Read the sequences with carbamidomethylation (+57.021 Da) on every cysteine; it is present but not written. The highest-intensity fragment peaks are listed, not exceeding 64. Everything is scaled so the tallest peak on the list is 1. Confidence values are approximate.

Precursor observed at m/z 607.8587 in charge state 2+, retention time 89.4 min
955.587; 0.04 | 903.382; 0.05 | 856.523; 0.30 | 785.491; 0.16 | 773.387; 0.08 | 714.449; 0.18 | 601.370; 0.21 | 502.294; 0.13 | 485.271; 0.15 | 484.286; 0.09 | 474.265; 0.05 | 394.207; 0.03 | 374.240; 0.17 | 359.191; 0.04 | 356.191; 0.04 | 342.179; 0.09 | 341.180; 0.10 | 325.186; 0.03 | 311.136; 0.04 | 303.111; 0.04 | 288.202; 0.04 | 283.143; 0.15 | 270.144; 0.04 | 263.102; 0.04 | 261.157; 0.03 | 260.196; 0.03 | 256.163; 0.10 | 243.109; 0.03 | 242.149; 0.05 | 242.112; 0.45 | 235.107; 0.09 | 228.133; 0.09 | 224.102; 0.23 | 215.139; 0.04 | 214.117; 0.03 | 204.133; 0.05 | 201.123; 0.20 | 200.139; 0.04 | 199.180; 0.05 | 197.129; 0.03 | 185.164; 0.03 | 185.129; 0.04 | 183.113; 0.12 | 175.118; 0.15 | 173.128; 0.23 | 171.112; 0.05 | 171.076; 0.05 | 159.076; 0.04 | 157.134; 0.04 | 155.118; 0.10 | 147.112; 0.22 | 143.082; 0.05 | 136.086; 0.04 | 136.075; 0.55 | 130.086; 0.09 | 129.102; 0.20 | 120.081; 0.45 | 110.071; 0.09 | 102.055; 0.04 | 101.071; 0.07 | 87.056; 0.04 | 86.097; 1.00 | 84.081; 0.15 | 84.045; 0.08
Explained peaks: 147.11 (y1 +K); 260.20 (y2 +L); 374.24 (y3 +N); 502.29 (y4 +Q); 601.37 (y5 +V); 714.45 (y6 +L); 785.49 (y7 +A); 856.52 (y8 +A); 955.59 (y9 +V); 159.08 (b2 +AS); 359.19 (b4 +TV); 129.10 (y1-H2O); 130.09 (y1-NH3); 484.29 (y4-H2O); 485.27 (y4-NH3); 242.11 (b3-H2O); 341.18 (b4-H2O); 143.08 (int AA); 157.13 (int AL-CO); 171.11 (int VA); 173.13 (int TV-CO); 183.11 (int TV-H2O); 185.13 (int AL); 200.14 (int VQ-CO); 201.12 (int TV); 228.13 (int VQ); 242.15 (int VAA); 243.11 (int QN); 256.16 (int AAL); 342.18 (int VQN); 356.19 (int QNL); 84.05 (imm. Q-NH3); 84.08 (imm. K-NH3); 86.10 (imm. L/I); 87.06 (imm. N); 101.07 (imm. Q)
Best candidate: ASTVAALVQNLK, very high
Mods: none; Formula: C53H95N15O17; Precursor error: -0.2 ppm; Matched intensity: 66%; Backbone bonds with an ion: 10 of 11; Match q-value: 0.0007; Observed mass: 1213.703 Da; Residues whose order the peaks leave open: A1-S2

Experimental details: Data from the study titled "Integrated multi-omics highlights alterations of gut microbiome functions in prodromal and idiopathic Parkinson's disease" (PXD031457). Recorded for this sample: organism: human gut metagenome; material: feces. Peptides were produced with trypsin as the protease. Mass spectrometer: Q Exactive HF.